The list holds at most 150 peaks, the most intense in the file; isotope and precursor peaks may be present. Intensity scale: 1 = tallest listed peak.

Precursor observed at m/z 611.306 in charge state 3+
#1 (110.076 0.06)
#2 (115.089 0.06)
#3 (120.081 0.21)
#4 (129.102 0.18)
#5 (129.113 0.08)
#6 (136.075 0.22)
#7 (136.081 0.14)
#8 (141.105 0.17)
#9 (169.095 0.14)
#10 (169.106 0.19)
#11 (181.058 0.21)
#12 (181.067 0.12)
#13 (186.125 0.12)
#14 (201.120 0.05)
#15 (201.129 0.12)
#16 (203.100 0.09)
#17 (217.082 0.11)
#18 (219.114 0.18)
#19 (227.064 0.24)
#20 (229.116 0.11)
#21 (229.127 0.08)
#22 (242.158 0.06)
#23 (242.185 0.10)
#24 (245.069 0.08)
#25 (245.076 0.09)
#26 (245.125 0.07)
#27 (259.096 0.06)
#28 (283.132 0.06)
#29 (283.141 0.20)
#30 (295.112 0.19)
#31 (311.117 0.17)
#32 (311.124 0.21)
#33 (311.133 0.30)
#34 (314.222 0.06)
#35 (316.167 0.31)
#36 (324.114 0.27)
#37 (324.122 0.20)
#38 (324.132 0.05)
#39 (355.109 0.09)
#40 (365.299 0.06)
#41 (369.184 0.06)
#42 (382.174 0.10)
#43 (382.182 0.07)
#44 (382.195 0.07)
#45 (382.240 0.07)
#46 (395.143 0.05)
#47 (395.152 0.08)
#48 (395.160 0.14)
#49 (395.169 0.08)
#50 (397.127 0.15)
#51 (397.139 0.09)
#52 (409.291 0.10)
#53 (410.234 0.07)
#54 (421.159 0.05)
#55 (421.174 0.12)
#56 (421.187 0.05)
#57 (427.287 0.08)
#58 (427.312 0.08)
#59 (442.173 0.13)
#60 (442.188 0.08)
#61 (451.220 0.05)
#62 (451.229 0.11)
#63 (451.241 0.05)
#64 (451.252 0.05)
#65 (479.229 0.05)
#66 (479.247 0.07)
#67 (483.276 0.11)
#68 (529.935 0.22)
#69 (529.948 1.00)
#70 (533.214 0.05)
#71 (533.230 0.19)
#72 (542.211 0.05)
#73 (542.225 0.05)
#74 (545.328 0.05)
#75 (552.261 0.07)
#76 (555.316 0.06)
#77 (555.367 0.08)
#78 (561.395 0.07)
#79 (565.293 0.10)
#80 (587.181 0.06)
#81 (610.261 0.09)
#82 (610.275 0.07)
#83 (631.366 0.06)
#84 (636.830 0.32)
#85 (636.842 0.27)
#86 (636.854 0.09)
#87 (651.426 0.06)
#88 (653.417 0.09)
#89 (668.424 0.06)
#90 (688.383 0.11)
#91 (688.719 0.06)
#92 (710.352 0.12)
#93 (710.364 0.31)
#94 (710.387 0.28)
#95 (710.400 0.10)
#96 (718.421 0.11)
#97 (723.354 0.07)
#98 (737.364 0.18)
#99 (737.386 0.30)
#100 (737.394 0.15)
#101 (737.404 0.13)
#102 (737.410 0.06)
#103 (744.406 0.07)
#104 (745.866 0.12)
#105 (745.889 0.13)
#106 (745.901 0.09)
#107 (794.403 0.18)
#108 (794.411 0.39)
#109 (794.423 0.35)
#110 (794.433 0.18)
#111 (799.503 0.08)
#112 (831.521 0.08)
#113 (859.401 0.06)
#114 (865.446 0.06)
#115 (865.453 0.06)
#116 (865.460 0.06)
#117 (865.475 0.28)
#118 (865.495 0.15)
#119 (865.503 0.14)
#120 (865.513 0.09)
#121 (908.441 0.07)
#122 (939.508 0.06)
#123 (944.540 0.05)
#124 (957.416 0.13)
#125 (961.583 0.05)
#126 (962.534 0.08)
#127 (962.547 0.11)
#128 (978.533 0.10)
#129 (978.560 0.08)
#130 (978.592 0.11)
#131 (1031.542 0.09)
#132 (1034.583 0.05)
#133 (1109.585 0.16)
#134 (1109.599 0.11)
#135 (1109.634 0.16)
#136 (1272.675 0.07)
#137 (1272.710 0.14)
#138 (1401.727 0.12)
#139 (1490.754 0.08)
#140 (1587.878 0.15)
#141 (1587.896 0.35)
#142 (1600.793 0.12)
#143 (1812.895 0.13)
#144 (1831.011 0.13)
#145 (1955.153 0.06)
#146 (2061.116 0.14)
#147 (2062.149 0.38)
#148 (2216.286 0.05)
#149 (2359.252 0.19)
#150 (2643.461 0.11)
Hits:
#1 EDPAFYMLKGKLQYE	99%
Modifications: none | Chemical formula: C85H126N18O25S | Theoretical neutral mass: 1830.8862 Da | Order not fixed by the main ion series: E1-D2, G10-K11, L12-Q13, Y14-E15
What each peak is:
m/z 311.124: y2
m/z 552.261: y4
m/z 737.386: y6
m/z 865.475: y7
m/z 978.560: y8
m/z 1109.599: y9
m/z 1272.675: y10
m/z 636.842: y10^2+
m/z 710.364: y11^2+
m/z 1490.754: y12
m/z 745.889: y12^2+
m/z 794.411: y13^2+
m/z 529.948: y13^3+
m/z 245.076: b2
m/z 421.174: y3-H2O
m/z 1401.727: y11-H2O
m/z 737.364: y12-NH3^2+
m/z 227.064: b2-H2O
m/z 324.122: b3-H2O
m/z 395.160: b4-H2O
m/z 542.225: b5-H2O
m/z 217.082: a2
m/z 316.167: internal PAF
m/z 382.174: internal AFY
m/z 479.229: internal PAFY
m/z 723.354: internal PAFYML
m/z 120.081: immonium F
m/z 136.075: immonium Y

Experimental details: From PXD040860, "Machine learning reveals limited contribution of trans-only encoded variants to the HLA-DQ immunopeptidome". The sample is from Homo sapiens. The sample: run type: fraction series; strain: IHW09013; material: HLA-homozygous B lymphoblastoid cells; medium: RPMI with 15% fetal bovine serum and sodium pyruvate; extract: HLA-DQ-bound peptides (SPVL3 antibody affinity eluate); fraction: RP-HPLC fraction 23. The analysis was done without digesting the sample with a protease. Data were collected on TripleTOF 5600.